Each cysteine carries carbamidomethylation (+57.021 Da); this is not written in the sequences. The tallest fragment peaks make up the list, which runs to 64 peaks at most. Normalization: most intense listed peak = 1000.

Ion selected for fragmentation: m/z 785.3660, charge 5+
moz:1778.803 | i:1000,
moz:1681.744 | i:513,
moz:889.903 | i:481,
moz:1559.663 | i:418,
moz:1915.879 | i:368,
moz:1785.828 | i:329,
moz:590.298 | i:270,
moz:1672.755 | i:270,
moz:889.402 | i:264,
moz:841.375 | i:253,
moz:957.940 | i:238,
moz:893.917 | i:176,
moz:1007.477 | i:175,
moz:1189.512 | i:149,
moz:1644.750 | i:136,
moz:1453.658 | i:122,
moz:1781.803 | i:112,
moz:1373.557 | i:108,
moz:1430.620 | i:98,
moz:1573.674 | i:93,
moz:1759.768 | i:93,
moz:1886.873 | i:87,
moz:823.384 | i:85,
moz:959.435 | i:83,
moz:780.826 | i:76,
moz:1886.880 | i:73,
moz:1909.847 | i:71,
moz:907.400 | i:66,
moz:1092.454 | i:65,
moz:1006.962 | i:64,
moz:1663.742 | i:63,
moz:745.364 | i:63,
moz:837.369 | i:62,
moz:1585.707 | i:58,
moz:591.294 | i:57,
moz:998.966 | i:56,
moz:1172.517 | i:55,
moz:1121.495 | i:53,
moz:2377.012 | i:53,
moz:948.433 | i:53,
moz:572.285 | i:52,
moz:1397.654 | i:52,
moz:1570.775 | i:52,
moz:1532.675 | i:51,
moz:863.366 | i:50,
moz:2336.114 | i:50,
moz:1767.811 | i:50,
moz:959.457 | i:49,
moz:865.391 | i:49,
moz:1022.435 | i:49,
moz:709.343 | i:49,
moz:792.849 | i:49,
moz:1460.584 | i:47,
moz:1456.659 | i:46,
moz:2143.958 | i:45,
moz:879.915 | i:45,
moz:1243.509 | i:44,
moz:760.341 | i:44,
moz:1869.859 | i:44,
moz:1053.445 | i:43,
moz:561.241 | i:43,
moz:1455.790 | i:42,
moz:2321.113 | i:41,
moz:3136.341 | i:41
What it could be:
- VSGYFNEHLHMDEILEVMPPMGGFNTSYHPTNMK | 0.90
Molecular formula: C174H256N44O52S4; Monoisotopic mass: 3921.7623 Da; Intensity explained: 59%; Bond coverage: 12 of 33; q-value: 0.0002; Source protein: Phenylacetate-CoA oxygenase (D1632_04555, A0A3M7LFX2); Observed mass: 3921.794 Da
Assigned peaks:
moz:1778.803 | i:1000 | id:y16,
moz:1681.744 | i:513 | id:y15,
moz:889.903 | i:481 | id:y16²⁺,
moz:1559.663 | i:418 | id:b13,
moz:1915.879 | i:368 | id:unknown,
moz:1785.828 | i:329 | id:b15,
moz:590.298 | i:270 | id:y5,
moz:1672.755 | i:270 | id:b14,
moz:889.402 | i:264 | id:unknown,
moz:841.375 | i:253 | id:y15²⁺,
moz:957.940 | i:238 | id:b16²⁺,
moz:893.917 | i:176 | id:unknown,
moz:1007.477 | i:175 | id:b17²⁺,
moz:1189.512 | i:149 | id:unknown,
moz:1644.750 | i:136 | id:a14,
moz:1453.658 | i:122 | id:y13,
moz:1781.803 | i:112 | id:unknown,
moz:1373.557 | i:108 | id:unknown,
moz:1430.620 | i:98 | id:b12,
moz:1573.674 | i:93 | id:unknown,
moz:1759.768 | i:93 | id:unknown,
moz:1886.873 | i:87 | id:unknown,
moz:823.384 | i:85 | id:unknown,
moz:959.435 | i:83 | id:y25³⁺,
moz:780.826 | i:76 | id:unknown,
moz:1886.880 | i:73 | id:unknown,
moz:1909.847 | i:71 | id:y17,
moz:907.400 | i:66 | id:unknown,
moz:1092.454 | i:65 | id:unknown,
moz:1006.962 | i:64 | id:unknown,
moz:1663.742 | i:63 | id:y15-H2O,
moz:745.364 | i:63 | id:unknown,
moz:837.369 | i:62 | id:unknown,
moz:1585.707 | i:58 | id:unknown,
moz:591.294 | i:57 | id:unknown,
moz:998.966 | i:56 | id:b17-NH3²⁺,
moz:1172.517 | i:55 | id:unknown,
moz:1121.495 | i:53 | id:unknown,
moz:2377.012 | i:53 | id:unknown,
moz:948.433 | i:53 | id:unknown,
moz:572.285 | i:52 | id:y5-H2O,
moz:1397.654 | i:52 | id:unknown,
moz:1570.775 | i:52 | id:unknown,
moz:1532.675 | i:51 | id:unknown,
moz:863.366 | i:50 | id:unknown,
moz:2336.114 | i:50 | id:unknown,
moz:1767.811 | i:50 | id:b15-H2O,
moz:959.457 | i:49 | id:unknown,
moz:865.391 | i:49 | id:unknown,
moz:1022.435 | i:49 | id:unknown,
moz:709.343 | i:49 | id:y6-H2O,
moz:792.849 | i:49 | id:y14²⁺,
moz:1460.584 | i:47 | id:unknown,
moz:1456.659 | i:46 | id:unknown,
moz:2143.958 | i:45 | id:unknown,
moz:879.915 | i:45 | id:unknown,
moz:1243.509 | i:44 | id:unknown,
moz:760.341 | i:44 | id:unknown,
moz:1869.859 | i:44 | id:unknown,
moz:1053.445 | i:43 | id:unknown,
moz:561.241 | i:43 | id:unknown,
moz:1455.790 | i:42 | id:unknown,
moz:2321.113 | i:41 | id:unknown,
moz:3136.341 | i:41 | id:unknown

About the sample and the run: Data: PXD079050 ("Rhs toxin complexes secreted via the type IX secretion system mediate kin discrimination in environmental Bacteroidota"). Origin (species): Chryseobacterium nematophagum. The sample: material: culture supernatant (secreted proteins); time: overnight culture; extract: TCA precipitation. Peptides were generated by digestion with trypsin. Instrument of acquisition: timsTOF HT.